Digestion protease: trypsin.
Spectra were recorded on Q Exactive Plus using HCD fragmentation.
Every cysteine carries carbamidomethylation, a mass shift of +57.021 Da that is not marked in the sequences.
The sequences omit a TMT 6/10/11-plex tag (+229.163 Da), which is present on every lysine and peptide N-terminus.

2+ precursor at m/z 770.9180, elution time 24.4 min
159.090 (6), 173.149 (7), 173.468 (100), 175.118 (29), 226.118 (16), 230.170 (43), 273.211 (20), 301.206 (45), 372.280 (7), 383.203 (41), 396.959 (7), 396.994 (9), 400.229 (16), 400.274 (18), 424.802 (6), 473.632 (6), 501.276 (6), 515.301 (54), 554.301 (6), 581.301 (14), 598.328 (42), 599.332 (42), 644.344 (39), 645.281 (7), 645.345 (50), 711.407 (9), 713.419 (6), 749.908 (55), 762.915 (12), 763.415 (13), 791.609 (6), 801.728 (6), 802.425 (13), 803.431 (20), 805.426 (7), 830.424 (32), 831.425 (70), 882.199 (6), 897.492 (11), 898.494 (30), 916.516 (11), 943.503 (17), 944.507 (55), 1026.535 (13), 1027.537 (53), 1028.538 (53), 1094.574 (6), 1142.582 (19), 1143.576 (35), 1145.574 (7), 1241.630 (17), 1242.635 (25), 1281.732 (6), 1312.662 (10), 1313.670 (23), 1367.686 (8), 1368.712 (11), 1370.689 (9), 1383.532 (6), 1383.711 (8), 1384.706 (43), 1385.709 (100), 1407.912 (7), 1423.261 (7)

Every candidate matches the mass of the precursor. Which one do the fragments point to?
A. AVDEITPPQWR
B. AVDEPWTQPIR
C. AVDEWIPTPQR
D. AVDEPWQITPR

C, sequence AVDEWIPTPQR. Matched b and y ions stand at 7 for A, 8 for B, 13 for C and 7 for D.

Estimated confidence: confident, 99%
Fragment annotation: {"b3": 515.30, "b1": 301.21, "tag ion": 230.17, "y5": 598.33, "y3-NH3": 383.20, "b4": 644.34, "b5": 830.42, "y1": 175.12, "a1": 273.21, "b2": 400.27, "b6": 943.50, "y3": 400.23, "y5-NH3": 581.30, "a5": 802.43, "y8": 1026.54, "y7": 897.49, "y6": 711.41, "a2": 372.28, "y4": 501.28, "imm(W)": 159.09}